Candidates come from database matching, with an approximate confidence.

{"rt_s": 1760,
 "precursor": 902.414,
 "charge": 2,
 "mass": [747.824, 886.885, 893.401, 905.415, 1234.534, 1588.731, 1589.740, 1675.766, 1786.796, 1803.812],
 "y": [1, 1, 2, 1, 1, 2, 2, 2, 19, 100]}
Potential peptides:
  QSP(+15.99)ASPERDYSPYYK (prob. 20%)
  QSPASP(+15.99)ERDYSPYYK (prob. 20%)
  other (prob. 60%)
These differ only in where the modification sits.
Neutral mass: 1802.813 Da
Labelled peaks (best match):
* 747.824 = b13^2
* 893.401 = p-H2O^2
* 1234.534 = b11
* 1588.731 = y13
* 1589.740 = y13 isotope
* 1675.766 = y14
* 1803.812 = p

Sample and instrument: Material from Homo sapiens was analysed. The study examines protein persulfidation and total proteome changes in esophageal epithelium across healthy squamous, reflux-exposed (GERD) and metaplastic (Barrett's esophagus) tissue from patients. Experimental models altering hydrogen sulfide levels are also used. The sample: material: esophageal biopsy. Proteins were digested with trypsin. Acquisition instrument: timsTOF Pro 2.